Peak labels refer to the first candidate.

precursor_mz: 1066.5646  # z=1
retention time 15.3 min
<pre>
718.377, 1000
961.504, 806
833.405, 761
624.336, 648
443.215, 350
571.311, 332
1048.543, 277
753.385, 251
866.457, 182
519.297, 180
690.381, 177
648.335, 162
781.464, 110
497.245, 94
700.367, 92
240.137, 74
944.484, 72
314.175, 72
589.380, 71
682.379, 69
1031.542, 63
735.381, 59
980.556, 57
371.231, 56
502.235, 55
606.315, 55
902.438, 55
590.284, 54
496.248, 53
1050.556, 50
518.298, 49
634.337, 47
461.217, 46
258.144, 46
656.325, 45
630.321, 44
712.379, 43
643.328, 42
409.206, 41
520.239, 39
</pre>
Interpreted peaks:
240.137,int. EK-H2O
258.144,int. EK
314.175,b3+
371.231,int. IEK
443.215,b4+
496.248,y4+
518.298,int. IEKF
519.297,int. KFDK
520.239,int. EKFD
571.311,b5+
606.315,y5-H2O+
624.336,y5+
690.381,a6+
700.367,b6-H2O+
718.377,b6+
735.381,y6-H2O+
753.385,y6+
833.405,b7+
866.457,y7+
944.484,b8-NH3+
961.504,b8+
1048.543,parent-H2O+
Candidates:
* AEIEKFDKS (confidence 0.99)
PTMs: none
Formula: C47H75N11O17
Precursor error: +21.6 ppm
Bond coverage: 7 of 8
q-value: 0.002
Precursor neutral mass: 1065.557 Da
Order taken from the database: A1-E2

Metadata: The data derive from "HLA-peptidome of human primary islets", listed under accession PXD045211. The sample is from Homo sapiens. The study asks how interferon-alpha changes the HLA class I peptide repertoire presented by pancreatic beta cells, relevant to type 1 diabetes. This dataset holds the validation arm: HLA-I-bound peptides eluted from untreated primary human islet preparations from two non-diabetic donors, each injected twice. Conditions of this sample: material: pancreatic islets; clinical group: non-diabetic donor; treatment: none (untreated); extract: HLA class I-bound peptides (W6/32 immunoprecipitation). These are peptides measured without any protease digest. Data acquired on timsTOF SCP.